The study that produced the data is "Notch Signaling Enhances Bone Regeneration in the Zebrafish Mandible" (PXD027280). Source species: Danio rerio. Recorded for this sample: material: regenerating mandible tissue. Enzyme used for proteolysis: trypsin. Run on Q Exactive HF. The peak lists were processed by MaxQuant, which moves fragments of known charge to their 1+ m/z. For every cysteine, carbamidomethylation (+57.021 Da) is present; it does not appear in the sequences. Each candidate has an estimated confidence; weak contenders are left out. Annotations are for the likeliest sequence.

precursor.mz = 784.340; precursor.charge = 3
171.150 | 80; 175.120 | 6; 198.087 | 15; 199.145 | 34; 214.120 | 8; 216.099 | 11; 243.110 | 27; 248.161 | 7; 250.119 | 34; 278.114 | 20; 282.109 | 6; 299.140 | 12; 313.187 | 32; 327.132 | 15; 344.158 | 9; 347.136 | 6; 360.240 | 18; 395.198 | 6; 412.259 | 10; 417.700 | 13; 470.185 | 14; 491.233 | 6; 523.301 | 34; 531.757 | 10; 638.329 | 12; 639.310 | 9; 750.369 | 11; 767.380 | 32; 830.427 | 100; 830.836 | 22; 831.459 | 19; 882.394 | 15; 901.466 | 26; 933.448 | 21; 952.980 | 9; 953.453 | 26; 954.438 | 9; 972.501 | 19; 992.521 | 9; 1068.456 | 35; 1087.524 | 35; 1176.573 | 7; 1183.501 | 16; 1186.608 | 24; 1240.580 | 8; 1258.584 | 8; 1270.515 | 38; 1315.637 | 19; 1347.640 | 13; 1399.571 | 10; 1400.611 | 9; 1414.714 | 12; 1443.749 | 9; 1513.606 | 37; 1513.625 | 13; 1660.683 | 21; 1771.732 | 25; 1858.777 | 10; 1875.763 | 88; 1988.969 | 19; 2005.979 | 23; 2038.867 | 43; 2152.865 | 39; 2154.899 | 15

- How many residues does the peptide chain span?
  It has 20 residues.

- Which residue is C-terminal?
  K, lysine.

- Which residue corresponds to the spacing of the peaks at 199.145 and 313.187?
  That is a gap of 114.042, so it matches asparagine (N) (residue mass 114.043).

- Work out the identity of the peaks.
  1875.763 = y16, 171.150 = a2, 2152.865 = y18, 1270.515 = y11, 1513.606 = y13, 1068.456 = y9, 199.145 = b2, 250.119 = internal-NY-CO, 523.301 = y4, 313.187 = b3, 767.380 = y6, 1771.732 = y15-NH3, 830.836 = y14²⁺, 1660.683 = y14, 278.114 = internal-NY, 360.240 = y3, 1183.501 = y10, 198.087 = internal-SQ-H2O, 882.394 = y7, 638.329 = y5, 216.099 = internal-SQ, 1399.571 = y12, 214.120 = internal-VN

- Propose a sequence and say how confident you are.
  VVNYSQFNESDDADEDYGRK
Match probability: 99%

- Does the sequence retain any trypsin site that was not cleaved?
  Missed after R19; count 1.

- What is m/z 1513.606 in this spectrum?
  m/z 1513.606, ion y13, the last 13 residues (NESDDADEDYGRK), charge 1+.

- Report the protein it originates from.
  Nuclear casein kinase and cyclin-dependent kinase substrate 1 (nucks1a, Q66I37), residues 10 to 29.

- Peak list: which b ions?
  b2 and b3.